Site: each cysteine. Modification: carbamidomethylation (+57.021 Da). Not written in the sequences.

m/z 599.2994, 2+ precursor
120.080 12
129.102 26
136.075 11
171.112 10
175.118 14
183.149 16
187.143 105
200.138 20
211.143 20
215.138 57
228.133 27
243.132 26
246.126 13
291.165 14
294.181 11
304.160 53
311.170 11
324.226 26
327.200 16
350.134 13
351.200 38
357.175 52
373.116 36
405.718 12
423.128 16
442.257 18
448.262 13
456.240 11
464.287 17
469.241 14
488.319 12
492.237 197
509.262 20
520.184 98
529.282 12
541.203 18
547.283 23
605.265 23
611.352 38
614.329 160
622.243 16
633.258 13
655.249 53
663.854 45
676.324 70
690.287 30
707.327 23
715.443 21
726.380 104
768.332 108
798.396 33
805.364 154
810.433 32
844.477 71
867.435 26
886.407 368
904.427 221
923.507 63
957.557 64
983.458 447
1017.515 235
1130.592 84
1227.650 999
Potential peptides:
1) TIPCDFIGFK | 0.99
Molecular formula: C56H84N12O15S | Precursor error: -4.8 ppm | Cleavages seen: 7 of 9 | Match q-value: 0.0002
Annotated peaks:
120.080 12 Imm-F
129.102 26 y1-18
136.075 11 none
171.112 10 none
175.118 14 none
183.149 16 none
187.143 105 a2
200.138 20 none
211.143 20 none
215.138 57 b2
228.133 27 none
243.132 26 none
246.126 13 none
291.165 14 none
294.181 11 y2
304.160 53 none
311.170 11 none
324.226 26 none
327.200 16 none
350.134 13 none
351.200 38 y3
357.175 52 none
373.116 36 int(PCD)
405.718 12 none
423.128 16 int(CDF)
442.257 18 none
448.262 13 none
456.240 11 none
464.287 17 y4
469.241 14 none
488.319 12 none
492.237 197 y8^2
509.262 20 none
520.184 98 int(PCDF)
529.282 12 none
541.203 18 none
547.283 23 none
605.265 23 none
611.352 38 y5
614.329 160 none
622.243 16 none
633.258 13 none
655.249 53 none
663.854 45 none
676.324 70 none
690.287 30 int(PCDFIG)
707.327 23 none
715.443 21 none
726.380 104 y6
768.332 108 none
798.396 33 none
805.364 154 none
810.433 32 none
844.477 71 none
867.435 26 none
886.407 368 y7
904.427 221 b8
923.507 63 none
957.557 64 none
983.458 447 y8
1017.515 235 none
1130.592 84 none
1227.650 999 none
Probable co-eluting peptide: LENLVPLLVEEKDER [z=3] - y1 175.118, b2 243.132, y2 304.160, b3 357.175, y4 547.283, y5 676.324, y6 805.364, y8 1017.515, y10 1227.650

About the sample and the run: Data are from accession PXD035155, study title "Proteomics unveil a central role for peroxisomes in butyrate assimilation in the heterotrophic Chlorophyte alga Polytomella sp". In terms of species, the sample is from Polytomella sp. SAG 198.80. Recorded for this sample: strain: SAG 198.80; material: cells; medium: HAP medium with acetate (1 gC/L); time: exponential growth phase. Enzyme used for proteolysis: trypsin. Data were collected on Q Exactive HF.